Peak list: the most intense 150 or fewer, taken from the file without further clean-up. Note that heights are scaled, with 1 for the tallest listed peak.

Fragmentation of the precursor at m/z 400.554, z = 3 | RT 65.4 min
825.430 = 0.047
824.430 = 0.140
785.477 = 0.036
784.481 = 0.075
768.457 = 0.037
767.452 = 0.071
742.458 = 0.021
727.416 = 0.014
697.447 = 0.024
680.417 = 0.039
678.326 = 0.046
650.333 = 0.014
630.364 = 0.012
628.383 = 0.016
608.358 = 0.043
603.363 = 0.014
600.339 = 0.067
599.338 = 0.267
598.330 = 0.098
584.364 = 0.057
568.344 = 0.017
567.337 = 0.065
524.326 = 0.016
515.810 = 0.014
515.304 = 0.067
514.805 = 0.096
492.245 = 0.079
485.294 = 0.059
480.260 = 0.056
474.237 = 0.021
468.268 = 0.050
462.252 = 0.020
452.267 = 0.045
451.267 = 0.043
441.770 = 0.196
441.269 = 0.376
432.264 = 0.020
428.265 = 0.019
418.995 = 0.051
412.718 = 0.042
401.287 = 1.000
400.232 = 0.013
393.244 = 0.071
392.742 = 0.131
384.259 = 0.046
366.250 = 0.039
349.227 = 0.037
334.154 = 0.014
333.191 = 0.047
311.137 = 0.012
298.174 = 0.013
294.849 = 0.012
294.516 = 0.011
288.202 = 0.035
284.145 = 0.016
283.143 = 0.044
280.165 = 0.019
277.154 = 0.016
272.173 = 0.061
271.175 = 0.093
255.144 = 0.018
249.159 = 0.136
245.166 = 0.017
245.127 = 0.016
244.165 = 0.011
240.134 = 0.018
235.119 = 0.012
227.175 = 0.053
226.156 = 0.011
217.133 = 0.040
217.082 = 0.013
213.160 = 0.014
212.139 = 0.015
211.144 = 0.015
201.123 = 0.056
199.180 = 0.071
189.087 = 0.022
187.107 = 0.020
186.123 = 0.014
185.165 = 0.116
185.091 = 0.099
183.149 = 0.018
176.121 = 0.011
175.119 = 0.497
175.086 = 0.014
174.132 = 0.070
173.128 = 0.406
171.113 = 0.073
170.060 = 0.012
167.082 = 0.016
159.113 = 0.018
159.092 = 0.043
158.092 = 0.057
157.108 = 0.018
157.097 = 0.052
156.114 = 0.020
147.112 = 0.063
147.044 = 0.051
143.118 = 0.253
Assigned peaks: y1 +K 147.112, y2 +W 333.191, y3 +F 480.260, y4 +K 608.358, y6 +SE 824.430, y6²⁺ 412.718, y7²⁺ +V 462.252, b2 +YL 277.154, a2 249.159, immonium W 159.092, y6+i 825.430
Candidates: {"YLVSEKFWK": "highly likely, 90%"}
Elemental formula: C60H86N12O14; Share of listed intensity explained: 10%; Backbone bonds with an ion: 6 of 8; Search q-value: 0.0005; Protein's organism: Equus caballus; Order taken from the database: Y1-L2, S4-E5

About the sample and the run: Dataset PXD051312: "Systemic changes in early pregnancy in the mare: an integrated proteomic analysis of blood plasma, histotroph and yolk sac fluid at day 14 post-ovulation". Sample species: Equus caballus. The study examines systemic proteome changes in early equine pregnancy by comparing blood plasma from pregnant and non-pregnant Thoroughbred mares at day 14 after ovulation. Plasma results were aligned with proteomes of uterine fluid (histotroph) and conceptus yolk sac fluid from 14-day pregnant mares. Protease used: trypsin. The experiment used HCD for fragmentation.